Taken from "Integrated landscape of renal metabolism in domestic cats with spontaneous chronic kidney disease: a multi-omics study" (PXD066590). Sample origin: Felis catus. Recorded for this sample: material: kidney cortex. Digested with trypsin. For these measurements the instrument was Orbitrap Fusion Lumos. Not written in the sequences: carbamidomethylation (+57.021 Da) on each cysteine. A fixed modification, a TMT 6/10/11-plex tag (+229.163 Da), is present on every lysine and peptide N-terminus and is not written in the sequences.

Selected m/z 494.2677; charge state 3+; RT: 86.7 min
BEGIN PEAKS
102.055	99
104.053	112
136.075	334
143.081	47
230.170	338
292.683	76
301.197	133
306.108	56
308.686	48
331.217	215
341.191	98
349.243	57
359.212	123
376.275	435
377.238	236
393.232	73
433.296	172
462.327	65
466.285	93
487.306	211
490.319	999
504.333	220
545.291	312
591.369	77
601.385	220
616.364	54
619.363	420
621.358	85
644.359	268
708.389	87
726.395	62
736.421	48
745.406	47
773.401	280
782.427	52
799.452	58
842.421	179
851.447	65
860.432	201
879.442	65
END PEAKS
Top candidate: EWVESMGGK
ID confidence: near certain, 99%
Modifications: only the fixed ones
Formula: C60[13C]8H107N13[15N]2O19S
Calculated monoisotopic mass: 1479.7797 Da
Bonds covered: 8 of 8
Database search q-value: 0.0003
Protein: STI1 domain-containing protein (ST13, A0ABI8ABR4)
Protein positions: 33-41
Neutral mass: 1479.781 Da
Interpreted peaks:
m/z 376.275: y1
m/z 433.296: y2
m/z 490.319: y3
m/z 621.358: y4
m/z 708.389: y5
m/z 359.212: b1
m/z 545.291: b2
m/z 644.359: b3
m/z 773.401: b4
m/z 860.432: b5
m/z 842.421: b5-H2O
m/z 331.217: a1
m/z 616.364: a3
m/z 745.406: a4
m/z 102.055: imm E
m/z 104.053: imm M
m/z 230.170: whole tag